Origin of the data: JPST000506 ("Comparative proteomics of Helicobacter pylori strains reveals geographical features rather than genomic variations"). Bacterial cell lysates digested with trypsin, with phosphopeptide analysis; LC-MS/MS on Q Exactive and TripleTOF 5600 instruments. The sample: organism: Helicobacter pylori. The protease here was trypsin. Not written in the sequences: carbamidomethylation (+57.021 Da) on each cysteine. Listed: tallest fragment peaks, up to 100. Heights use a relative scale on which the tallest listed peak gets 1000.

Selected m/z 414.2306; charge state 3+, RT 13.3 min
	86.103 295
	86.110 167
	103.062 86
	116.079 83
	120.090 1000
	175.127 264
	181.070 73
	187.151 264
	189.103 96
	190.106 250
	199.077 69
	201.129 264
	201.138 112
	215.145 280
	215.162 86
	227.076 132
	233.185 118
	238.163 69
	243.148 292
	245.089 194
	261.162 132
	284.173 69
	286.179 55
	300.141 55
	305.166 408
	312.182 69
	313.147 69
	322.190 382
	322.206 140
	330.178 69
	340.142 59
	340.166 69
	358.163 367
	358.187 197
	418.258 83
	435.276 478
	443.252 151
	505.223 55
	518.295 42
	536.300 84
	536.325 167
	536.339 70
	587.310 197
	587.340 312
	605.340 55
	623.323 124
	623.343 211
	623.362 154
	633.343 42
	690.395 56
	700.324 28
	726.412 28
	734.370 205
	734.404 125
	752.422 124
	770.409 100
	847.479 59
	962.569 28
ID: LEDIFSTLFR, 90%
PTMs: none
Formula: C58H89N13O17
Mass error: +16.1 ppm
Cleavages seen: 5 of 9
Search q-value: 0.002
Ion assignments:
y3: 435.276
y2-NH3: 305.166
y2: 322.190
b3: 358.163
a2: 215.145
y4: 536.325
y5: 623.362
y6-H2O: 752.422
y5 2+: 312.182
y5-H2O: 605.340